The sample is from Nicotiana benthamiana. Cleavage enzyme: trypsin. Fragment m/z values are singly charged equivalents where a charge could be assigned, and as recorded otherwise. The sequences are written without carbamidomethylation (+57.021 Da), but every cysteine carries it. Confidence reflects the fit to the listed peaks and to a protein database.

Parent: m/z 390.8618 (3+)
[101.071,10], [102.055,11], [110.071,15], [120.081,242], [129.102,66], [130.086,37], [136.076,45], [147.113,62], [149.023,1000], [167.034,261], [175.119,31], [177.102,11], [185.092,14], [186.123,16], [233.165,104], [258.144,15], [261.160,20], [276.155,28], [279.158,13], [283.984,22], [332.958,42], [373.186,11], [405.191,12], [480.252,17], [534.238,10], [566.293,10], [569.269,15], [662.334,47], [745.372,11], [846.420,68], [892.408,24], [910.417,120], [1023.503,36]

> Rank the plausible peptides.
FITM[+15.9949]KEEEK [99%]

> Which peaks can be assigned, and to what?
[(102.055, "immonium E"), (120.081, "immonium F"), (129.102, "y1-18"), (130.086, "y1-17"), (147.113, "y1"), (233.165, "a2"), (258.144, "y2-18"), (261.160, "b2"), (276.155, "y2"), (534.238, "y4"), (662.334, "y5"), (745.372, "y6-64"), (846.420, "y7-64"), (892.408, "y7-18"), (910.417, "y7"), (1023.503, "y8")]

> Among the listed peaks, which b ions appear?
b2.

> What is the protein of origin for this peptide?
Pre-mRNA-splicing factor ISY1 homolog (LOC104234644, A0A1U7XJ83, Nicotiana sylvestris), residues 15 to 23 (shared; other genes: 2).

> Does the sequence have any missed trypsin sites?
Yes; the enzyme missed 1, after K5.